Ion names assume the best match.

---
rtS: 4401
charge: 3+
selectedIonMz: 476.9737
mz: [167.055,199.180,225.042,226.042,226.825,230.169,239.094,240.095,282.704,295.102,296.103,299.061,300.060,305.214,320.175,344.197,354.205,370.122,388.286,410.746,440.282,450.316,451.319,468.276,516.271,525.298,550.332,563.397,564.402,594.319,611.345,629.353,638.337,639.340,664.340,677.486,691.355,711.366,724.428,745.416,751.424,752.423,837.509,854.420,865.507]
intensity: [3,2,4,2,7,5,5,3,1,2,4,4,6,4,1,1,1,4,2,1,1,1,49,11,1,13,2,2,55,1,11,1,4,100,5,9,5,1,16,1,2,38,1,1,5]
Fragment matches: y1 at 451.319 | y2 at 564.402 | y2++ at 282.704 | y3 at 677.486 | b1 at 468.276 | b2 at 525.298 | b3 at 639.340 | b4 at 752.423 | b5 at 865.507 | a1 at 440.282 | a3 at 611.345 | a4 at 724.428 | a5 at 837.509 | tag ion at 305.214
Top candidate: (tmtpro)-YGNILLK(tmtpro), confident, 99%
Modifications: a TMTpro tag on the N-terminus and a TMTpro tag on K7
Chemical formula: C55[13C]14H115N11[15N]4O16
Precursor mass error: -0.3 ppm
Cleavages seen: 6 of 6
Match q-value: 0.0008
Observed mass: 1427.899 Da
Residues the ladder does not order: none

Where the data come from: Cleavage enzyme: trypsin. The instrument used was Orbitrap Fusion Lumos.